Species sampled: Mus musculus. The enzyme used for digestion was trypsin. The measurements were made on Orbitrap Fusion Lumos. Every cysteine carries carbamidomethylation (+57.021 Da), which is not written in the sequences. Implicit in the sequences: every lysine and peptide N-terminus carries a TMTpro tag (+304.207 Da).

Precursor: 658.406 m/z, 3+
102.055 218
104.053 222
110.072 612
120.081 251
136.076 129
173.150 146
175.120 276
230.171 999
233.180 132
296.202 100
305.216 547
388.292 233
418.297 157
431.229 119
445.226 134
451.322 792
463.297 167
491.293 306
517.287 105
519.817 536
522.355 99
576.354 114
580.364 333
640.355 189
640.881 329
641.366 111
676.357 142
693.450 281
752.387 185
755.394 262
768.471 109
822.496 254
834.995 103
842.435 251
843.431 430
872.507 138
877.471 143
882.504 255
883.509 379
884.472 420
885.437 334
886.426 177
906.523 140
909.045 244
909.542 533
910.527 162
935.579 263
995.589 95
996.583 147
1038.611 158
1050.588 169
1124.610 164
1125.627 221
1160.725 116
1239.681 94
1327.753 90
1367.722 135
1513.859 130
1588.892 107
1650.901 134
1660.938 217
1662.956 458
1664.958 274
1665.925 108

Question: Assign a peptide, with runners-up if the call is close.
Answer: WKDIELEK
Confidence: 99%

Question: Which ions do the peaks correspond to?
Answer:
  451.322 y1
  305.216 whole tag
  519.817 b3(2+)
  580.364 y2
  640.881 b5(2+)
  491.293 b1
  693.450 y3
  935.579 y5
  822.496 y4
  102.055 imm E
  1050.588 y6
  463.297 a1
  1038.611 b3
  576.354 b4(2+)
  517.287 y6-17(2+)

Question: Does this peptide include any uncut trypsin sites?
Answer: No cut occurred after K2, so the count is 1.